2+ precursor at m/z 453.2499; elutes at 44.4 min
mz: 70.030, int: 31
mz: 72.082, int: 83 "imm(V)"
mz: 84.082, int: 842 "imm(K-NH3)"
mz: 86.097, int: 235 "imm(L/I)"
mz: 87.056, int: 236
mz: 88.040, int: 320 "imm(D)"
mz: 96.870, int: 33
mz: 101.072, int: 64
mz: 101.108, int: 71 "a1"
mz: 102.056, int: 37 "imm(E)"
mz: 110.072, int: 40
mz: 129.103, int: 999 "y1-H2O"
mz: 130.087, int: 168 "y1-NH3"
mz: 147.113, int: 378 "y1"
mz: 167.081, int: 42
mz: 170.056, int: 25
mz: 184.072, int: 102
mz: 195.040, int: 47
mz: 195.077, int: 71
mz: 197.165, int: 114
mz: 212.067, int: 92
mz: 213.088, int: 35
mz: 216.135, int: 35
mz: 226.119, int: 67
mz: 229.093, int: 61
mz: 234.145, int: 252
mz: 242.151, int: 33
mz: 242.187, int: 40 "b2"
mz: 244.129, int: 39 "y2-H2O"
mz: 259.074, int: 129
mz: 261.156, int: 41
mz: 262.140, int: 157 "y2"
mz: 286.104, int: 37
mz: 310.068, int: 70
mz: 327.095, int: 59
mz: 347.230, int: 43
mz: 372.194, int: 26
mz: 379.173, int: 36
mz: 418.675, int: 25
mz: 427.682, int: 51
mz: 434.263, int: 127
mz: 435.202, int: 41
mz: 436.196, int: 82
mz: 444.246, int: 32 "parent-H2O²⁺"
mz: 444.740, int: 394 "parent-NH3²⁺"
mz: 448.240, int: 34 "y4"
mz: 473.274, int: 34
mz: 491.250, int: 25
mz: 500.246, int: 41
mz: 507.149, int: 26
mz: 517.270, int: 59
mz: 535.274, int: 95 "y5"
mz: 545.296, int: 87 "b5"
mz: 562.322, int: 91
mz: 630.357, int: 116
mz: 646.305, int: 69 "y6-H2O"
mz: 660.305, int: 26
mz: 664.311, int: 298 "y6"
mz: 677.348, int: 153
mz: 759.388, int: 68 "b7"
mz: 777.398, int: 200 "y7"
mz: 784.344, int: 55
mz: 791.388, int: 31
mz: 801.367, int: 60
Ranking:
  KIESSVDK - 0.99
Calculated mass: 904.4866 Da
Precursor mass error: -1.5 ppm
Share of listed intensity explained: 62%
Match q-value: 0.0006
Source protein: Nucleolar protein 12 (NOP12, Q08208)
Location: 16-23
Species: Saccharomyces cerevisiae
Neutral mass: 904.485 Da
Residues whose order the peaks leave open: none
Probably mixed in: NNDQSLSK [z=2] - b2 229.09, y2 234.15, y3 347.23, y4 434.26, y5 562.32, y6 677.35, y7 791.39

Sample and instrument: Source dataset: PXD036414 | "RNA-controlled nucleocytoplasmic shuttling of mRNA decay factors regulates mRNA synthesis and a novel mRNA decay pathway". The sample analysed here came from Saccharomyces cerevisiae. The sample: treatment: anti-FLAG pull-down (bait Xrn1-FLAG); extract: SDS-PAGE in-gel tryptic digest. The peptides come from proteins digested with trypsin. Peptides were fragmented with HCD and the spectra were recorded on Q Exactive.